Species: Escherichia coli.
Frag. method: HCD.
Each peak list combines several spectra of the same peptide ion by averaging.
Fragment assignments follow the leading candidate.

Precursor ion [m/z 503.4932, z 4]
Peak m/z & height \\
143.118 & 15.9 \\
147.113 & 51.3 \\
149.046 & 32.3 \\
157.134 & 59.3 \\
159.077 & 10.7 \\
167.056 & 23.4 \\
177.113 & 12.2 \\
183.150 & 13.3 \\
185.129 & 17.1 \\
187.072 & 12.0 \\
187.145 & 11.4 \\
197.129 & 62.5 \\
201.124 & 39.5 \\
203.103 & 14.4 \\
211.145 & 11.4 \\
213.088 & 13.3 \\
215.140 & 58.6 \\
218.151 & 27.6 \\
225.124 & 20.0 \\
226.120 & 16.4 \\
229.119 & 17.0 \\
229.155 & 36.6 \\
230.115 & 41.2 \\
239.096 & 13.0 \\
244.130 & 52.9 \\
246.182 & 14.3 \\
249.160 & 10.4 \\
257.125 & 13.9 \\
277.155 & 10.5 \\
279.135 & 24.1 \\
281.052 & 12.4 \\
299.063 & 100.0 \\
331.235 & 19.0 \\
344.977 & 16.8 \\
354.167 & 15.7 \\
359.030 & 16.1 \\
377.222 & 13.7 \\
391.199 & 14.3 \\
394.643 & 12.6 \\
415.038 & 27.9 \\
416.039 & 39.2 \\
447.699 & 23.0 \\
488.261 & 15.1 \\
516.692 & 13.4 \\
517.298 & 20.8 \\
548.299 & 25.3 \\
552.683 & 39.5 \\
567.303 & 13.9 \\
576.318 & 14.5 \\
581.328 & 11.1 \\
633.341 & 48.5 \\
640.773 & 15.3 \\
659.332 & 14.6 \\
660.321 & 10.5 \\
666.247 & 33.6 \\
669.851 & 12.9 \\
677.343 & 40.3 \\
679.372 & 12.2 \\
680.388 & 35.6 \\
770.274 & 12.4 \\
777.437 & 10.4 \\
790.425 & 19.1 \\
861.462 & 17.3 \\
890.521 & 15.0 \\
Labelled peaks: 147.113 y1, 215.140 a2, 225.124 b2-H2O, 229.155 y2-NH3, 246.182 y2, 354.167 b3-H2O, 377.222 y3, 576.318 y5, 633.341 y6
First choice: EIELEDKFENMGAQMVK
Estimated probability: 90%
Mods: none
Bonds covered: 5 of 16
Protein: Chaperonin GroEL (groEL, P0A6F5)
Residues: 59-75
Organism: Escherichia coli
Stretches of unproven order: E1-M11, A13-Q14